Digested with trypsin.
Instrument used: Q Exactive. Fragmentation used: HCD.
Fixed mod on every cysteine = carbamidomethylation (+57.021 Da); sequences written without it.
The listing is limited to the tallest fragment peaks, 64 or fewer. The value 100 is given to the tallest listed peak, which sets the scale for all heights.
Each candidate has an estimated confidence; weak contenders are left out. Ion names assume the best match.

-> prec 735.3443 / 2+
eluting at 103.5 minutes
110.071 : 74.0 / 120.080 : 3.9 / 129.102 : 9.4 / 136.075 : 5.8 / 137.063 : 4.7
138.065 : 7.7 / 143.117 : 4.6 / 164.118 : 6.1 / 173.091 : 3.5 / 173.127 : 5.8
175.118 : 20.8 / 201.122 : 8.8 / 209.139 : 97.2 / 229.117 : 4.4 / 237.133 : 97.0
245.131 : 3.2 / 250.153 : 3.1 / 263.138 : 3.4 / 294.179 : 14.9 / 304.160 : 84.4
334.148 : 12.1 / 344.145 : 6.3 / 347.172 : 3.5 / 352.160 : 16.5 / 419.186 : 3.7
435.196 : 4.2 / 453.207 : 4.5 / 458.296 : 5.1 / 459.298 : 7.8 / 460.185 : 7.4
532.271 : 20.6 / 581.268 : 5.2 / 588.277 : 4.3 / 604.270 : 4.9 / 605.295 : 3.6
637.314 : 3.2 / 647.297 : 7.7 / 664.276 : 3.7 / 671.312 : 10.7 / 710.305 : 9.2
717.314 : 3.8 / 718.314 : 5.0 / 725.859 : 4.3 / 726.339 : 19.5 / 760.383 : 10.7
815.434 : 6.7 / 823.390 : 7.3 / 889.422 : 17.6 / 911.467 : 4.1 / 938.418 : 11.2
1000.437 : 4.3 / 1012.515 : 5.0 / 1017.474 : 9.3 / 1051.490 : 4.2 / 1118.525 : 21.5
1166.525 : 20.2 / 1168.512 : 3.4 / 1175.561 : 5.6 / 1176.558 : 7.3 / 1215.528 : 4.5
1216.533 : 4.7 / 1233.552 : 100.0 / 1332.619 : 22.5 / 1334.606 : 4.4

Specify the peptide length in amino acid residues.
12 residues long.

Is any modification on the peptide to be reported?
No reportable modification.

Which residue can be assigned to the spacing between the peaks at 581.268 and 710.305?
That is a gap of 129.037, so it matches glutamate (E) (residue mass 129.043).

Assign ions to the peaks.
y1 +R	175.118
y2 +E	304.160
y3 +D	419.186
y4 +L	532.271
y5 +D	647.297
y6 +I	760.383
y7 +E	889.422
y8 +Q	1017.474
y9 +T	1118.525
y10 +D	1233.552
y11 +V	1332.619
b2 +HV	237.133
b3 +D	352.160
b4 +T	453.207
b5 +Q	581.268
b6 +E	710.305
b7 +I	823.390
b8 +D	938.418
b9 +L	1051.490
b10 +D	1166.525
y10-NH3	1216.533
b3-H2O	334.148
b4-H2O	435.196
a2	209.139
p-H2O^2	726.339
internal ID-CO	201.122
internal ID	229.117
internal DLD	344.145
imm(H)	110.071

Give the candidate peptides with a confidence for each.
HVDTQEIDLDER, probability 0.99

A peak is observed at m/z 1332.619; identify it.
Assignment for m/z 1332.619: y11, i.e. the last 11 residues (VDTQEIDLDER), charge 1+.

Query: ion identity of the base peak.
It is y10 at m/z 1233.552: the last 10 residues (DTQEIDLDER), charge 1+.

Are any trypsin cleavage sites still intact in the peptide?
No, none.

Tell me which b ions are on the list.
b2, b3, b4, b5, b6, b7, b8, b9 and b10.